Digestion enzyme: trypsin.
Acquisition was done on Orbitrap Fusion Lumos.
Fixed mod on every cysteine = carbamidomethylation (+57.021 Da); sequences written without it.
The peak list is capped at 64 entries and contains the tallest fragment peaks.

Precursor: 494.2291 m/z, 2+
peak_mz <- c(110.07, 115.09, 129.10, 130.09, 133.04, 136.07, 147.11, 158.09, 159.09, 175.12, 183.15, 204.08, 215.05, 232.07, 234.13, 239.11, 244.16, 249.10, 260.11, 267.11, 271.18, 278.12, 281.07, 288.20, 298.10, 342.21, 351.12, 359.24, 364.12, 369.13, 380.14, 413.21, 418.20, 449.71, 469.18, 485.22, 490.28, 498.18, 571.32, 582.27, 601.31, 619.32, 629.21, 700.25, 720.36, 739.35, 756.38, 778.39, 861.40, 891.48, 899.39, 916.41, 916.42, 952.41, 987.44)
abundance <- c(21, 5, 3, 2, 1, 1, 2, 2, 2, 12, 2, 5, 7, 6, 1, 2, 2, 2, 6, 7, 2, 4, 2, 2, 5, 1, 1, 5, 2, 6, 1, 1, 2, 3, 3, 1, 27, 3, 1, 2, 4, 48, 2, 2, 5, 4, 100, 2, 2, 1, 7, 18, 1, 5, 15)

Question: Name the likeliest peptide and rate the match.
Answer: ACHEMALR, probability 0.99

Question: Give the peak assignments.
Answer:
  756.38 y6
  619.32 y5
  490.28 y4
  110.07 Imm-H
  175.12 y1
  267.11 int(HE)
  899.39 y7-NH3
  369.13 b3
  232.07 b2
  359.24 y3
  204.08 a2
  298.10 int(CH)
  739.35 y6-NH3
  601.31 y5-H2O
  498.18 b4
  469.18 int(HEMA)
  449.71 y7-H2O^2
  239.11 int(HE-CO)
  249.10 int(HE-H2O)
  629.21 b5
  158.09 y1-NH3
  700.25 b6
  271.18 y2-NH3
  288.20 y2
  485.22 precursor-H2O^2
  133.04 Imm-C(cam)
  351.12 b3-H2O
  342.21 y3-NH3
  916.42 y7

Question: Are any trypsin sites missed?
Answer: None.